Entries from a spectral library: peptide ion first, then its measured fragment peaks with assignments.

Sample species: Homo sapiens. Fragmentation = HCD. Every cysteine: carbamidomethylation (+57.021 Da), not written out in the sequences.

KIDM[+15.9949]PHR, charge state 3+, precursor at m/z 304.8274
- ion at 409.231, 100 [y3+]
- ion at 277.821, 91
- ion at 175.119, 50 [y1+]
- ion at 360.693, 46 [y6-CH4SO++]
- ion at 607.295, 40 [y5-CH4SO+]
- ion at 299.154, 39 [precursor-NH3+++]
- ion at 671.294, 37 [y5+]
- ion at 492.268, 30 [y4-CH4SO+]
- ion at 312.179, 27 [y2+]
- ion at 246.638, 21 [y4-CH4SO++]
- ion at 392.693, 20 [y6++]
- ion at 205.119, 20 [y3++]
- ion at 336.150, 18 [y5++]
- ion at 229.119, 17 [ID internal]
- ion at 435.272, 16
- ion at 556.267, 15 [y4+]
- ion at 129.103, 15
- ion at 110.072, 14 [immonium H]
- ion at 278.637, 14 [y4++]
- ion at 322.189, 14
- ion at 340.187, 14 [b3-NH3+]
- ion at 367.877, 13
- ion at 197.165, 13
- ion at 266.666, 13
- ion at 171.077, 11
- ion at 120.081, 11
- ion at 532.328, 11
- ion at 201.124, 10 [ID-CO internal]
- ion at 182.045, 9
- ion at 357.214, 9 [b3+]
- ion at 263.070, 9 [DM[+15.9949] internal]
- ion at 283.496, 7 [precursor-CH4SO+++]
- ion at 253.134, 7
- ion at 295.147, 6
- ion at 351.688, 6
- ion at 551.269, 6
- ion at 183.149, 6
- ion at 423.224, 6
- ion at 262.141, 5
- ion at 268.813, 5
- ion at 293.151, 5
- ion at 199.071, 5
- ion at 235.118, 5 [PH internal]
- ion at 183.113, 5
- ion at 224.109, 4
- ion at 272.147, 4
- ion at 383.688, 4 [y6-H2O++]
- ion at 204.112, 4
- ion at 392.203, 4 [y3-NH3+]
- ion at 318.854, 4
- ion at 158.093, 4 [y1-NH3+]
- ion at 327.662, 4
- ion at 198.119, 4
- ion at 246.043, 4
- ion at 365.685, 4
- ion at 523.275, 4
- ion at 546.270, 4
- ion at 207.124, 3 [PH-CO internal]
- ion at 285.672, 3
- ion at 376.153, 3 [IDM[+15.9949] internal]
- ion at 347.172, 3
- ion at 172.624, 3
- ion at 538.257, 3 [y4-H2O+]
- ion at 112.087, 3 [immonium R-NH3]
- ion at 183.598, 3
- ion at 440.251, 3 [b4-CH4SO+]
- ion at 288.204, 3
- ion at 653.285, 3 [y5-H2O+]
- ion at 617.280, 3
- ion at 116.071, 3
- ion at 391.221, 3 [y3-H2O+]
- ion at 156.593, 3 [y2++]
- ion at 271.818, 3
- ion at 225.160, 3 [b2-NH3+]
- ion at 315.175, 3
- ion at 286.632, 2
- ion at 185.118, 2
- ion at 238.125, 2
- ion at 261.118, 2
- ion at 681.280, 2
- ion at 181.097, 2
- ion at 294.169, 2 [y2-H2O+]
- ion at 252.145, 2
- ion at 374.691, 2
- ion at 287.152, 2
- ion at 221.104, 2
- ion at 533.259, 2
- ion at 286.150, 2
- ion at 414.211, 2
- ion at 589.285, 2
- ion at 469.266, 2
- ion at 518.272, 2
- ion at 590.276, 2
- ion at 295.644, 2
- ion at 419.731, 2
- ion at 448.750, 2
- ion at 233.166, 2
- ion at 199.108, 2
- ion at 318.157, 2
- ion at 318.633, 2
ID confidence: very high

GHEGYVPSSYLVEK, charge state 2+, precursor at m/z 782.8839
- ion at 922.488, 100 [y8+]
- ion at 195.088, 92 [b2+]
- ion at 643.284, 55 [b6+]
- ion at 324.130, 38 [b3+]
- ion at 544.216, 37 [b5+]
- ion at 1370.700, 31 [y12+]
- ion at 1241.651, 27 [y11+]
- ion at 1021.554, 26 [y9+]
- ion at 765.367, 24
- ion at 1193.631, 23
- ion at 178.061, 20
- ion at 516.218, 19 [a5+]
- ion at 615.291, 19 [a6+]
- ion at 167.093, 18 [a2+]
- ion at 276.156, 17 [y2+]
- ion at 924.486, 16
- ion at 381.152, 14 [b4+]
- ion at 1148.613, 13
- ion at 306.120, 13 [b3-H2O+]
- ion at 647.341, 12 [PSSYLV internal]
- ion at 597.820, 12
- ion at 597.316, 12
- ion at 147.113, 12 [y1+]
- ion at 342.213, 12
- ion at 375.224, 11 [y3+]
- ion at 258.144, 11 [y2-H2O+]
- ion at 488.307, 11 [y4+]
- ion at 1184.611, 10 [y10+]
- ion at 136.076, 10 [immonium Y]
- ion at 773.882, 10 [precursor-H2O++]
- ion at 129.103, 10 [y1-H2O+]
- ion at 1190.561, 9 [b11+]
- ion at 825.434, 9 [y7+]
- ion at 548.272, 9 [PSSYL internal]
- ion at 725.391, 9
- ion at 853.452, 5
- ion at 625.271, 5 [b6-H2O+]
- ion at 122.072, 5
- ion at 257.126, 5
- ion at 130.087, 4 [y1-NH3+]
- ion at 574.804, 4
- ion at 110.072, 4 [immonium H]
- ion at 267.109, 4 [HE internal]
- ion at 1289.607, 4 [b12+]
- ion at 738.398, 4 [y6+]
- ion at 1077.461, 4 [b10+]
- ion at 595.772, 4 [b11++]
- ion at 1290.642, 4
- ion at 1352.677, 3 [y12-H2O+]
- ion at 509.988, 3
- ion at 1135.956, 3
- ion at 246.092, 3
- ion at 299.173, 3
- ion at 754.496, 3
- ion at 757.330, 3
- ion at 1087.530, 3
- ion at 636.348, 3
- ion at 268.165, 3
- ion at 657.484, 3
- ion at 325.190, 3
- ion at 240.134, 3
- ion at 370.210, 3
- ion at 254.113, 3
- ion at 350.139, 3
- ion at 150.067, 3
- ion at 254.149, 2
- ion at 330.106, 2
- ion at 502.032, 2
- ion at 312.153, 2
- ion at 143.118, 2
- ion at 185.165, 2
- ion at 239.988, 2
- ion at 171.112, 2
- ion at 171.091, 2
- ion at 143.082, 2
- ion at 141.303, 1
- ion at 137.345, 1
- ion at 114.076, 1
ID confidence: very high

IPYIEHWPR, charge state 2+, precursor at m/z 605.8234
- ion at 1000.500, 100 [y7+]
- ion at 837.436, 97 [y6+]
- ion at 549.279, 72 [y8++]
- ion at 261.123, 71 [PY internal]
- ion at 724.352, 65 [y5+]
- ion at 233.128, 58 [PY-CO internal]
- ion at 595.309, 57 [y4+]
- ion at 1097.553, 48 [y8+]
- ion at 272.172, 38 [y2+]
- ion at 136.076, 37 [immonium Y]
- ion at 458.251, 35 [y3+]
- ion at 120.081, 28
- ion at 175.119, 25 [y1+]
- ion at 129.102, 25
- ion at 500.755, 23 [y7++]
- ion at 211.144, 20 [b2+]
- ion at 374.207, 20 [b3+]
- ion at 419.223, 18 [y6++]
- ion at 183.149, 17 [a2+]
- ion at 686.421, 17
- ion at 147.113, 14
- ion at 157.134, 13
- ion at 249.159, 12
- ion at 110.071, 12 [immonium H]
- ion at 221.128, 12
- ion at 185.128, 11
- ion at 826.380, 11
- ion at 640.305, 10 [PYIEH internal]
- ion at 199.180, 9
- ion at 235.107, 9
- ion at 380.191, 8 [IEH internal]
- ion at 858.435, 8
- ion at 130.086, 8
- ion at 211.180, 8
- ion at 227.175, 8
- ion at 503.248, 8 [PYIE internal]
- ion at 249.123, 7
- ion at 529.307, 7
- ion at 263.102, 7
- ion at 298.158, 7 [y4++]
- ion at 258.144, 7
- ion at 243.133, 7 [IE internal]
- ion at 215.138, 7 [IE-CO internal]
- ion at 159.091, 7 [immonium W]
- ion at 324.146, 7 [HW internal]
- ion at 441.224, 6 [y3-NH3+]
- ion at 1000.587, 6
- ion at 197.128, 6
- ion at 126.055, 6
- ion at 267.108, 6 [EH internal]
- ion at 239.175, 5
- ion at 240.133, 5
- ion at 881.486, 5
- ion at 173.129, 5
- ion at 268.165, 5
- ion at 997.443, 5
- ion at 212.102, 5
- ion at 213.159, 5
- ion at 741.201, 5
- ion at 612.311, 5
- ion at 785.366, 5
- ion at 193.029, 5
- ion at 261.158, 4
- ion at 1122.557, 4
- ion at 868.516, 4
- ion at 496.567, 4
- ion at 241.081, 4
- ion at 868.940, 4
- ion at 564.787, 4
- ion at 573.299, 4
- ion at 468.677, 4
- ion at 260.197, 4
- ion at 566.273, 4 [IEHW internal]
- ion at 360.214, 4
- ion at 609.793, 4
- ion at 246.126, 3
- ion at 159.151, 3
- ion at 1093.721, 3
- ion at 213.172, 3
- ion at 204.134, 3
- ion at 425.226, 3
- ion at 130.065, 3
- ion at 1128.223, 3
- ion at 358.206, 3
- ion at 318.728, 3
- ion at 669.332, 3
- ion at 233.165, 3
- ion at 779.461, 3
- ion at 810.048, 3
- ion at 488.933, 3
- ion at 174.832, 3
- ion at 196.342, 3
- ion at 213.816, 3
- ion at 515.258, 3
- ion at 487.767, 3
- ion at 622.540, 3
- ion at 171.149, 3
- ion at 270.257, 3
- ion at 147.280, 3
- ion at 140.729, 3
ID confidence: very high